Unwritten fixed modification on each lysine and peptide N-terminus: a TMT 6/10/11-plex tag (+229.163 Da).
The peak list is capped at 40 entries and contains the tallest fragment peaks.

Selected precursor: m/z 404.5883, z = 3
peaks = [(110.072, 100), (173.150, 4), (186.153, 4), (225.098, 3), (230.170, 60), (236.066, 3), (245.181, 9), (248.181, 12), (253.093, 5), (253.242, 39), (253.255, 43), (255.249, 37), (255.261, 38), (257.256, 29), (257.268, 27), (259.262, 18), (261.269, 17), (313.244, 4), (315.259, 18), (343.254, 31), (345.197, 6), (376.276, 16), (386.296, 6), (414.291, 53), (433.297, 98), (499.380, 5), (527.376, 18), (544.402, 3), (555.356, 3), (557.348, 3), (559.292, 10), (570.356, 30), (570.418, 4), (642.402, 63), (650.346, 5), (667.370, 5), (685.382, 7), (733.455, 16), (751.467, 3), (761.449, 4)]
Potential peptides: {"IALDHGK": "99%"}
Modified residues: only the fixed ones
Elemental formula: C49[13C]8H96N12[15N]2O14
Monoisotopic mass: 1210.7440 Da
Mass error: -0.7 ppm
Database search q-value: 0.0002
From protein: Pyruvate kinase (KIW84_064783, A0A9D5A6L6)
Protein positions: 490-496
Observed mass: 1210.743 Da
Order taken from the database: none
Peak identities: imm(H) at 110.072 | y2 at 433.297 | b4 at 642.402 | tag ion at 230.170 | b2 at 414.291 | b1 at 343.254 | y3 at 570.356 | a1 at 315.259 | b3 at 527.376 | y1 at 376.276 | y4 at 685.382 | a2 at 386.296 | int(DH) at 253.093 | y4-H2O at 667.370 | a3 at 499.380 | b5-H2O at 761.449 | int(DH-CO) at 225.098

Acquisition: The origin of the sample is Lathyrus oleraceus subsp. oleraceus. Recorded for this sample: material: seed protein isolate. Protease for the digest: trypsin. Instrument: Q Exactive.